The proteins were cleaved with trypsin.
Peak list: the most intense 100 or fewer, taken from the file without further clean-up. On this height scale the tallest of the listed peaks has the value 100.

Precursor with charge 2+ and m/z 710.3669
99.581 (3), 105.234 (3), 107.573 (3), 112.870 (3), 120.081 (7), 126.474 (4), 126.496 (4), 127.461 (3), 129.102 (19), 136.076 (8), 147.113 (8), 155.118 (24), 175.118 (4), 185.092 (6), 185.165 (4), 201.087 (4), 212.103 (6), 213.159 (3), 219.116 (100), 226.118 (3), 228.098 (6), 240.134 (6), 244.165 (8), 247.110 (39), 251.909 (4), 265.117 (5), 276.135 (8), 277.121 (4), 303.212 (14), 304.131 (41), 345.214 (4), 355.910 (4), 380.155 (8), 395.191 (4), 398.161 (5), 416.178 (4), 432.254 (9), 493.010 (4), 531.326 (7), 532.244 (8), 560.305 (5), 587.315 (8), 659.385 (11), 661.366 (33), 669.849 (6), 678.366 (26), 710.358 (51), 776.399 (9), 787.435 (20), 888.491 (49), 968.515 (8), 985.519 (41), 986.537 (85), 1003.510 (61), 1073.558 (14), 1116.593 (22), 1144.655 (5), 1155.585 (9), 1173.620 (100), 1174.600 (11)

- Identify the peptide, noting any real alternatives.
  M(ox)VGLDTQQVERK
Confidence: 99%

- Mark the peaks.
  [(129.102, "y1-H2O"), (147.113, "y1"), (219.116, "a2"), (240.134, "b3-CH4SO"), (247.110, "b2"), (276.135, "a3"), (303.212, "y2"), (304.131, "b3"), (432.254, "y3"), (531.326, "y4"), (532.244, "b5"), (587.315, "y10++"), (659.385, "y5"), (678.366, "precursor-CH4SO++"), (787.435, "y6"), (888.491, "y7"), (985.519, "y8-H2O"), (1003.510, "y8"), (1116.593, "y9"), (1173.620, "y10")]

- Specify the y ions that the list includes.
  y1, y2, y3, y4, y5, y6, y7, y8, y9 and y10.

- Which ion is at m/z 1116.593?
  It is y9 at m/z 1116.593: the last 9 residues (LDTQQVERK), charge 1+.